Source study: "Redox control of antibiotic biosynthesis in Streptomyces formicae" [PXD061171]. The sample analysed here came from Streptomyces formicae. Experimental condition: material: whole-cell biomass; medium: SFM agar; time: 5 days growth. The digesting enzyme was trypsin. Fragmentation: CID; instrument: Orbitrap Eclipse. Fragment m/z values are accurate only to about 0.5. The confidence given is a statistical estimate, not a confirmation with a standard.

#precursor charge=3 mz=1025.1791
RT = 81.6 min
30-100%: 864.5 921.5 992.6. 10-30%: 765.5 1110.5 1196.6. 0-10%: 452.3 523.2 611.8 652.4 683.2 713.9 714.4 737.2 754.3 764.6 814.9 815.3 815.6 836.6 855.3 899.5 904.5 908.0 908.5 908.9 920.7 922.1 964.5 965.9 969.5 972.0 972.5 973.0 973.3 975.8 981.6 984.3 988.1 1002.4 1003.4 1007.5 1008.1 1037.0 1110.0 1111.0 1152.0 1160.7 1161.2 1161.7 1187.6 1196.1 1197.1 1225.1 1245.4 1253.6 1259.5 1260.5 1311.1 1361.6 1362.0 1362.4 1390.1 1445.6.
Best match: [TMTpro]-GK[TMTpro]LDEAGFTTSVQEFTAGGDTGYN, probability 99%
PTMs: a TMTpro tag on the N-terminus and a TMTpro tag on K2
Intensity explained: 17%
Bonds covered: 7 of 23
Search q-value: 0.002
Species: Streptomyces formicae
Precursor neutral mass: 3072.515 Da
Specificity: one end was not made by the enzyme
Residues the ladder does not order: G1-T10, S11-V12, G18-N24
Ions assigned: 683.2 [y7] | 737.2 [y8-NH3] | 754.3 [y8] | 855.3 [y9] | 908.0 [b12++] | 972.0 [b13++] | 984.3 [y10-H2O] | 1002.4 [y10] | 1110.5 [b15++] | 1160.7 [b16++] | 1196.6 [b17++] | 1259.5 [y12] | 1260.5 [y12 13C] | 1445.6 [y14]